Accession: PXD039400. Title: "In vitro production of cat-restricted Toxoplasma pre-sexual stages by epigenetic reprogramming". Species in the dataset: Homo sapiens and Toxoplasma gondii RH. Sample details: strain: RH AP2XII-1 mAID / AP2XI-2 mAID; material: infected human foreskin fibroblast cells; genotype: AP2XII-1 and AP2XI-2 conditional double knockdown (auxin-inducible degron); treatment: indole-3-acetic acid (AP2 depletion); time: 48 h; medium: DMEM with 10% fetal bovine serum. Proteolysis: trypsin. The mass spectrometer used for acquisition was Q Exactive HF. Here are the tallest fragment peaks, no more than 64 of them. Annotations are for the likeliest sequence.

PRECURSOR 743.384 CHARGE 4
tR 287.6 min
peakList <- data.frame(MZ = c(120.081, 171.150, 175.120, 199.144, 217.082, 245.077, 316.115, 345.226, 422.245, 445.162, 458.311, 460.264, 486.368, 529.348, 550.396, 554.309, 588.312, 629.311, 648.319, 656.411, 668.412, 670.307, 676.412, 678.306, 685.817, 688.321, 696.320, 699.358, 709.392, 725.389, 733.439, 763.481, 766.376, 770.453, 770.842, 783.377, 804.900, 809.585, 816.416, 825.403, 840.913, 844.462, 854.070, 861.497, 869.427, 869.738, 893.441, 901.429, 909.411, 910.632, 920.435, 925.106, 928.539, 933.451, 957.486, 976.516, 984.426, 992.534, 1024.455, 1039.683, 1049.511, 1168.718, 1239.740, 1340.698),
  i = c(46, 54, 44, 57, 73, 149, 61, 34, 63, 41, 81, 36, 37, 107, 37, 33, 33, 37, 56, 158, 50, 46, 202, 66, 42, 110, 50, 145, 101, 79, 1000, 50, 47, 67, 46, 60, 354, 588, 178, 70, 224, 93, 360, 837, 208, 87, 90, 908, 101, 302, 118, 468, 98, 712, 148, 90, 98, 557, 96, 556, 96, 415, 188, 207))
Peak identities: y1 = 175.120 | y3 = 345.226 | y4 = 458.311 | y5 = 529.348 | y6 = 676.412 | y7 = 733.439 | y8 = 861.497 | y9 = 992.534 | b2 = 217.082 | b6 = 688.321 | b9 = 957.486 | b12 = 1340.698 | b13^2 = 699.358 | b15^2 = 804.900 | b18^2 = 933.451 | y8-17 = 844.462 | b6-18 = 670.307 | internal VV-28 = 171.150 | internal VV = 199.144 | internal ED = 245.077 | immonium F = 120.081
First choice: SEDEKVVGIHFVGPNAGELMQGFALAVR
Posterior probability: 99%
Theoretical neutral mass: 2969.5069 Da; Explained intensity: 43%; Backbone bonds with an ion: 15 of 27; Species: Toxoplasma gondii; Order taken from the database: S1-E2, D3-V6, V7-I9, H10-V12, P14-N15, A16-E18, A26-V27